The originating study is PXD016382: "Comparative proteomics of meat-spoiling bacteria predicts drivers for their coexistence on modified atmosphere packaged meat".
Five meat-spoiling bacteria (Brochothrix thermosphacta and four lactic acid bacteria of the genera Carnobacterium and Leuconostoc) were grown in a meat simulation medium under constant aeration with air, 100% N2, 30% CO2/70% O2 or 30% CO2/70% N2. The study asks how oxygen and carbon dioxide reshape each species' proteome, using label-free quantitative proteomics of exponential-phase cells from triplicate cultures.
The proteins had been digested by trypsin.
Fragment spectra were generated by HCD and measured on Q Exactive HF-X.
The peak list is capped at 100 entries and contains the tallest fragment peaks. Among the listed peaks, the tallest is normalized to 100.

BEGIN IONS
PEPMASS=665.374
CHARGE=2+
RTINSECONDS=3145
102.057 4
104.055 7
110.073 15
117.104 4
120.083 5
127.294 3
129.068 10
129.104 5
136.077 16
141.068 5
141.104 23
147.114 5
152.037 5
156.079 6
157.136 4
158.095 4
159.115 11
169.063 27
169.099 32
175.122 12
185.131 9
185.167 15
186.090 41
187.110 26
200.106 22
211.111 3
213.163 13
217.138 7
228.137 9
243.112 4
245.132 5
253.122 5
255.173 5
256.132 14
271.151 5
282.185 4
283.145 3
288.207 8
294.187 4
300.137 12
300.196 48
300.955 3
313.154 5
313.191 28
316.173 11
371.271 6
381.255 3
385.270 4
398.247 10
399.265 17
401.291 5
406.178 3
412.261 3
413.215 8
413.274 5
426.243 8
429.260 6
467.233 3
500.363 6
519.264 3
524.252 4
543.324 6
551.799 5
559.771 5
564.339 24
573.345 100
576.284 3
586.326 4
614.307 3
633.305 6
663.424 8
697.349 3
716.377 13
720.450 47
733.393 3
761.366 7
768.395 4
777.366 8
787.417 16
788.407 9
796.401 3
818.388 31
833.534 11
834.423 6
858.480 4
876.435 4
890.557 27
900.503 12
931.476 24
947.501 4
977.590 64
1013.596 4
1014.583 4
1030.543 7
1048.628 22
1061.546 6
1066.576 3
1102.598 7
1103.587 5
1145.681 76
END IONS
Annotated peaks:
m/z 300.196: b3
m/z 186.090: internal GGA
m/z 169.099: b2-H2O
m/z 818.388: y9
m/z 187.110: b2
m/z 931.476: y10
m/z 399.265: b4
m/z 136.077: immonium Y
m/z 110.073: immonium H
m/z 300.137: y3
m/z 159.115: a2
m/z 228.137: internal LGG
m/z 413.215: y4
m/z 761.366: y8
m/z 1030.543: y11
m/z 633.305: y6
m/z 156.079: y1
m/z 371.271: a4
m/z 243.112: y2
m/z 282.185: b3-H2O
m/z 576.284: y5
m/z 381.255: b4-H2O
Ranked matches: {"SVLVLGGAGYIGSH": "99%"}
Calculated mass: 1328.7089 Da
Matched intensity: 28%
Cleavage: one end was not made by the enzyme
Residues the ladder does not order: S1-V2, G7-A8